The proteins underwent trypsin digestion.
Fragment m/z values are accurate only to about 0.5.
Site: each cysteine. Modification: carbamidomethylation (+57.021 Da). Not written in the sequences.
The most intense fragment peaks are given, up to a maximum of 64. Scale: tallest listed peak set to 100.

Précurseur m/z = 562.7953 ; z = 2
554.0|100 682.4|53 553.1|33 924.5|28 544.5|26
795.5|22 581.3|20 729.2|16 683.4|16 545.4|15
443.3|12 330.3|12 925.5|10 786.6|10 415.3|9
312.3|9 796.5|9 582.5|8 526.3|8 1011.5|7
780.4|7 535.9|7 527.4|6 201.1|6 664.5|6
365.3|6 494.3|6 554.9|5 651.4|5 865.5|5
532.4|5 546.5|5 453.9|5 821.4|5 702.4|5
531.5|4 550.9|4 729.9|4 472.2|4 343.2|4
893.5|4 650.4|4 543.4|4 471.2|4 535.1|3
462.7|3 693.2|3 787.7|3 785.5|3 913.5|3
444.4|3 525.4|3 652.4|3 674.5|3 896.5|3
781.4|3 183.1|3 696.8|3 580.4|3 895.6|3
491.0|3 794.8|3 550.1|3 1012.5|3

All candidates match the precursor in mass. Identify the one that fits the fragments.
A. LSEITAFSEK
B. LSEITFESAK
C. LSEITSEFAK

LSEITSEFAK, choice C. The b and y ions that match come to 10 for A, 10 for B and 12 for C.

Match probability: 99%
Peak annotations:
| m/z | ion |
|---|---|
| 365.3 | y3 |
| 494.3 | y4 |
| 581.3 | y5 |
| 682.4 | y6 |
| 795.5 | y7 |
| 924.5 | y8 |
| 1011.5 | y9 |
| 330.3 | b3 |
| 443.3 | b4 |
| 544.5 | b5 |
| 183.1 | b2-H2O |
| 312.3 | b3-H2O |
| 526.3 | b5-H2O |
| 415.3 | a4 |
| 554.0 | prec-H2O^2+ |
| 444.4 | b4 iso1 |
| 582.5 | y5 iso1 |
| 683.4 | y6 iso1 |
| 796.5 | y7 iso1 |
| 925.5 | y8 iso1 |
| 1012.5 | y9 iso1 |